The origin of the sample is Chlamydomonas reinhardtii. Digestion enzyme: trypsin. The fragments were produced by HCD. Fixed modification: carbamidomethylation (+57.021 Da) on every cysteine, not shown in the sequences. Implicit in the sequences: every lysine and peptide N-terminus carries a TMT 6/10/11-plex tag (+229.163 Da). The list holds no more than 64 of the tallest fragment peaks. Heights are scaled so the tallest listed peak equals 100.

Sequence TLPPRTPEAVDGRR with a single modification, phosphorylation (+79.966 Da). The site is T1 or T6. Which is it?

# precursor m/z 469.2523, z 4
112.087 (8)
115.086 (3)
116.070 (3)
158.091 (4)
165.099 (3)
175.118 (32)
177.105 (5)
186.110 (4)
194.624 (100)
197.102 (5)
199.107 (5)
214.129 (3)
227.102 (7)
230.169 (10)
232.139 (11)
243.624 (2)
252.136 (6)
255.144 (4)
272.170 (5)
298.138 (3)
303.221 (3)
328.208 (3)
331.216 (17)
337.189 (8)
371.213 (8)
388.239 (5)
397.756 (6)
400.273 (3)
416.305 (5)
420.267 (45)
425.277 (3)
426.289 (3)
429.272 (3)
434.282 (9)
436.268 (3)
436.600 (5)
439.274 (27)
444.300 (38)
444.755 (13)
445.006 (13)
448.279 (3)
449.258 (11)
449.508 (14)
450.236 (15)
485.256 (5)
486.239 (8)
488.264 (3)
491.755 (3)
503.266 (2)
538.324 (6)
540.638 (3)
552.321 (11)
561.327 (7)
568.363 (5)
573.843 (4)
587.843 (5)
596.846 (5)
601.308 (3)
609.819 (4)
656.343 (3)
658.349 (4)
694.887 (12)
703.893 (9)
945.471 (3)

Modification site T6, peptide TLPPRT[Phospho]PEAVDGRR. b5 2+ at 397.756 and b2 at 444.300 can be matched with the modification on T6, but not with it on T1.

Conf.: 98%
Peaks accounted for:
imm. R-NH3: 112.087
y1-NH3: 158.091
y1: 175.118
y3-NH3 2+: 186.110
y3 2+: 194.624
internal PE-CO: 199.107
internal GR: 214.129
internal PE: 227.102
cleaved tag: 230.169
y4-NH3 2+: 243.624
y4 2+: 252.136
internal PEA: 298.138
a1: 303.221
b1: 331.216
y6 2+: 337.189
y3-NH3: 371.213
y3: 388.239
b5 2+: 397.756
a2: 416.305
b2-H2O: 426.289
b6-H3PO4 2+: 439.274
b2: 444.300
precursor-H3PO4 4+: 444.755
precursor-H3PO4 4+ isotope: 445.006
y8 2+: 450.236
y4-H2O: 485.256
y4-NH3: 486.239
b6 2+: 488.264
y9-H3PO4 2+: 491.755
y4: 503.266
b8-H3PO4 2+: 552.321
b9-H3PO4 2+: 587.843
b8 2+: 601.308
y6-NH3: 656.343
b11-H3PO4 2+: 694.887